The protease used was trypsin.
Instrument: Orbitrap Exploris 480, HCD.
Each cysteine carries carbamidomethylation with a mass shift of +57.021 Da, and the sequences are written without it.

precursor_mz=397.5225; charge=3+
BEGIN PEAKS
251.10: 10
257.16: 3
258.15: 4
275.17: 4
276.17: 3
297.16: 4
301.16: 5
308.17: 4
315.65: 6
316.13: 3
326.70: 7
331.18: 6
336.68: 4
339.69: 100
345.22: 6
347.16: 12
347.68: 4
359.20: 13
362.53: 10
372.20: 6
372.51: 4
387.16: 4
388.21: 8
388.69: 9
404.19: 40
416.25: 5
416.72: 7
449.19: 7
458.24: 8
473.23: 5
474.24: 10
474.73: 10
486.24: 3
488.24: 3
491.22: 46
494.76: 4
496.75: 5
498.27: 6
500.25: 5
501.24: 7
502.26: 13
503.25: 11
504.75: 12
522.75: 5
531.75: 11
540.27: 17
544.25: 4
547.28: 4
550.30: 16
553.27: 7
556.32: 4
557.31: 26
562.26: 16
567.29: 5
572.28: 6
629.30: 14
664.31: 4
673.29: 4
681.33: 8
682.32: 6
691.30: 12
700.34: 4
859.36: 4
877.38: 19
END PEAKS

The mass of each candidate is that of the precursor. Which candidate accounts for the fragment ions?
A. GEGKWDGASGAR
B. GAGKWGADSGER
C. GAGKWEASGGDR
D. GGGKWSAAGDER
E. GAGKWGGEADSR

C, namely GAGKWEASGGDR.

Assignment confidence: 99%
Peak assignments:
- y(3)+, 347.16
- y(4)+, 404.19
- y(5)+, 491.22
- y(6)+, 562.26
- y(7)+, 691.30
- y(8)+, 877.38
- y(10)++, 531.75
- b(5)+, 500.25
- b(6)+, 629.30
- b(7)+, 700.34
- y(4)-NH3+, 387.16
- y(6)-H2O+, 544.25
- y(7)-H2O+, 673.29
- y(8)-H2O+, 859.36
- y(10)-H2O++, 522.75
- b(4)-NH3+, 297.16
- b(7)-H2O+, 682.32
- int AGK, 257.16
- int GKW, 372.20
- int GKWE, 501.24